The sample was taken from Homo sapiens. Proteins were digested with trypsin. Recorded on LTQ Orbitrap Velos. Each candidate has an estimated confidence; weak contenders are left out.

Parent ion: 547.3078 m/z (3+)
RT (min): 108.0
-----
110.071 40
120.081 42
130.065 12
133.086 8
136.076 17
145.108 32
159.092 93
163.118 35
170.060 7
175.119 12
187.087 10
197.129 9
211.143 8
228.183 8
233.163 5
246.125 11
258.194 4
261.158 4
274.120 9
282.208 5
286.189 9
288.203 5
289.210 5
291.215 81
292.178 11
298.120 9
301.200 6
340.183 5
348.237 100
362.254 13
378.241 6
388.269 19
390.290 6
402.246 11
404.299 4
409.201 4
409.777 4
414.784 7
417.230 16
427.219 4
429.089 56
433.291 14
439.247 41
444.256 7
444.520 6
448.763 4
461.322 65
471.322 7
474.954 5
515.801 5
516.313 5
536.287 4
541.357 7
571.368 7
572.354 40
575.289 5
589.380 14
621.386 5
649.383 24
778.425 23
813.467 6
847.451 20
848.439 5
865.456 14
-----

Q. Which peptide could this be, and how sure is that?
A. [iTRAQ4plex]-FFPLESWQIGK[iTRAQ4plex] (secure)

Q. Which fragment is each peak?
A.
  291.215 y1 +K[iTRAQ4plex]
  348.237 y2 +G
  461.322 y3 +I
  589.380 y4 +Q
  292.178 b1 +[iTRAQ4plex]-F
  439.247 b2 +F
  649.383 b4 +PL
  778.425 b5 +E
  865.456 b6 +S
  571.368 y4-H2O
  572.354 y4-NH3
  847.451 b6-H2O
  621.386 a4
  211.143 internal PL
  246.125 internal SW-CO
  274.120 internal SW
  427.219 internal PLES
  120.081 Imm-F
  159.092 Imm-W
  145.108 cleaved tag